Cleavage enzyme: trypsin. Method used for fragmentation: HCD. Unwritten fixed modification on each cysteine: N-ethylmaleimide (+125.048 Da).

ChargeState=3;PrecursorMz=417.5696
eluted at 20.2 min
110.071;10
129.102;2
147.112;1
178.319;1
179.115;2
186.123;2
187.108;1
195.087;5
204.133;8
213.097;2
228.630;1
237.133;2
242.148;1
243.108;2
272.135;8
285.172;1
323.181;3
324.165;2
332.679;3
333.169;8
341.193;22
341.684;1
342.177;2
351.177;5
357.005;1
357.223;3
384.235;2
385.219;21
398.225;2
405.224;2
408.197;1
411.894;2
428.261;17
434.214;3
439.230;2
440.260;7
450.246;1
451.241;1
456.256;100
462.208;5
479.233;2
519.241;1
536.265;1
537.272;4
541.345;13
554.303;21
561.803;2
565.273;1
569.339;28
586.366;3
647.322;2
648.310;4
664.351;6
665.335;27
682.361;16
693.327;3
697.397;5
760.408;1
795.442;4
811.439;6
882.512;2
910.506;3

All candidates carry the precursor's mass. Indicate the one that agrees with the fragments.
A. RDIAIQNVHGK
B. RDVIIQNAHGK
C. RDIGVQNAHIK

Best fit: A
Looking at matched b and y ions, we get 18 for A, 5 for B and 3 for C.

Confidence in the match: 99%
Fragment matches: 147.112 [y1+], 204.133 [y2+], 341.193 [y3+], 440.260 [y4+], 554.303 [y5+], 682.361 [y6+], 341.684 [y6++], 795.442 [y7+], 398.225 [y7++], 272.135 [b2+], 385.219 [b3+], 456.256 [b4+], 228.630 [b4++], 569.339 [b5+], 285.172 [b5++], 697.397 [b6+], 811.439 [b7+], 910.506 [b8+], 129.102 [y1-H2O+], 186.123 [y2-H2O+], 187.108 [y2-NH3+], 323.181 [y3-H2O+], 324.165 [y3-NH3+], 537.272 [y5-NH3+], 665.335 [y6-NH3+], 333.169 [y6-NH3++], 439.230 [b4-NH3+], 357.223 [a3+], 428.261 [a4+], 541.345 [a5+], 882.512 [a8+], 411.894 [prec-NH3+++], 195.087 [int. HG], 237.133 [int. VH], 242.148 [int. IQ], 243.108 [int. QN], 342.177 [int. QNV], 351.177 [int. NVH], 408.197 [int. NVHG], 479.233 [int. QNVH], 110.071 [imm. H]